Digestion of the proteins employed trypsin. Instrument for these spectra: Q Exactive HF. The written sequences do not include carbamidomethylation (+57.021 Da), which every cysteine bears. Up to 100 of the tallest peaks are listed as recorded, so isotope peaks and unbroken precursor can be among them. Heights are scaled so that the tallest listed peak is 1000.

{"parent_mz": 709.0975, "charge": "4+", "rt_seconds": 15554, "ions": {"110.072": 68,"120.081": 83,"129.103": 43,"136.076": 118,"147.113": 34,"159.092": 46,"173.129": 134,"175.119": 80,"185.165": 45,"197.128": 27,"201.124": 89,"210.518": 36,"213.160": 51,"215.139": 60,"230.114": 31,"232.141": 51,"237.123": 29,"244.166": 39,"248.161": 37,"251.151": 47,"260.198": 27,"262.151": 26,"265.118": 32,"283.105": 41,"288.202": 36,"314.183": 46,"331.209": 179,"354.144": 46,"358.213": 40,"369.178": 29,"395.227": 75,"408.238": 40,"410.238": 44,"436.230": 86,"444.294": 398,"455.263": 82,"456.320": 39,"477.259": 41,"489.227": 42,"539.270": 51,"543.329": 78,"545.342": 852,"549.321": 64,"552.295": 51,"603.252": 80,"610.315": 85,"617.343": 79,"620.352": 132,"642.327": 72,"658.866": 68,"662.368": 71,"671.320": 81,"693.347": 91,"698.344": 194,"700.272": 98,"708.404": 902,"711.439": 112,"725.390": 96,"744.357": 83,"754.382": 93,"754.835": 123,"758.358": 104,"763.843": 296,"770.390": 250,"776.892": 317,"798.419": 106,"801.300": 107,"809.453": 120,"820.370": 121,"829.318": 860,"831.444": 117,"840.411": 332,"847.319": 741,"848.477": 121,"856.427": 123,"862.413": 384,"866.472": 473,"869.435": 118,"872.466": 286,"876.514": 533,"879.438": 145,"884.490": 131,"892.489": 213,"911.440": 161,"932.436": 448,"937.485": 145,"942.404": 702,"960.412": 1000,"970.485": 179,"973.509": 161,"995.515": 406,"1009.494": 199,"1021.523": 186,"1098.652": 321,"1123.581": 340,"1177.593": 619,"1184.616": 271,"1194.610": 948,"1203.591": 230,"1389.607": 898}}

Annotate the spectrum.
y1: 175.12
y2: 232.14
y3: 331.21
y4: 444.29
y5: 545.34
y7: 809.45
y8: 866.47
y9: 995.52
y10: 1123.58
y11: 1194.61
y18^2: 937.49
b5: 603.25
b7: 847.32
b8: 960.41
b13: 1389.61
b14^2: 763.84
y3-NH3: 314.18
y11-NH3: 1177.59
b6-H2O: 700.27
b7-H2O: 829.32
b8-H2O: 942.40
b14-H2O^2: 754.84
int(IV-CO): 185.17
int(TI-H2O): 197.13
int(IV): 213.16
int(TI): 215.14
int(TY-CO): 237.12
int(IH): 251.15
int(TY): 265.12
immonium H: 110.07
immonium Y: 136.08

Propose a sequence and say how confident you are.
* EDAMRDELMGGAIHLAQEGTYTIVGR (0.99)